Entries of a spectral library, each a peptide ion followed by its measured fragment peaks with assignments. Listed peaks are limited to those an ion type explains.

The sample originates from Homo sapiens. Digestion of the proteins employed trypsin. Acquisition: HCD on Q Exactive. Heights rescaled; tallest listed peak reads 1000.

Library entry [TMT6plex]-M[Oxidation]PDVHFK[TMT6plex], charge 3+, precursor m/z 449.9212
120.081=71 "imm F"
209.140=67 "internal VH-CO"
213.087=24 "internal PD"
230.170=557 "cleaved tag"
237.134=99 "internal VH"
257.140=72 "internal HF-CO"
285.134=28 "internal HF"
330.705=331 "y3++"
376.276=511 "y1+"
377.205=103 "b1+"
380.239=68 "y4++"
523.344=1000 "y2+"
525.287=850 "b3-CH4SO+"
589.285=188 "b3+"
624.356=229 "b4-CH4SO+"
660.404=87 "y3+"
688.355=72 "b4+"
Certainty: secure, 99%

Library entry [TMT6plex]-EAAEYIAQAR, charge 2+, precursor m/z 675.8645
136.076=195 "imm Y"
158.093=199 "y1-NH3+"
175.119=939 "y1+"
230.170=1000 "cleaved tag"
331.218=155 "a1+"
359.213=296 "b1+"
430.249=189 "b2+"
630.330=537 "b4+"
721.398=229 "y6+"
793.393=721 "b5+"
906.477=222 "b6+"
921.478=123 "y8+"
977.514=159 "b7+"
992.514=347 "y9+"
Certainty: secure, 99%

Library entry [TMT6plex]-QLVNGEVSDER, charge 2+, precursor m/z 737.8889
158.092=66 "y1-NH3+"
172.072=38 "internal NG"
175.119=329 "y1+"
230.170=417 "cleaved tag"
286.151=60 "y2-H2O+"
287.135=71 "y2-NH3+"
301.115=54 "internal NGE"
304.162=1000 "y2+"
330.234=183 "a1+"
358.229=431 "b1+"
402.163=25 "y3-NH3+"
443.318=70 "a2+"
471.314=304 "b2+"
542.384=41 "a3+"
570.382=230 "b3+"
605.289=86 "y5+"
684.426=85 "b4+"
728.885=71 "prec-H2O++"
741.448=72 "b5+"
791.354=53 "y7+"
842.492=63 "a6+"
853.465=25 "b6-NH3+"
870.488=224 "b6+"
888.370=45 "y8-NH3+"
905.399=93 "y8+"
969.558=57 "b7+"
1004.465=102 "y9+"
1117.553=115 "y10+"
1171.614=174 "b9+"
Certainty: secure, 99%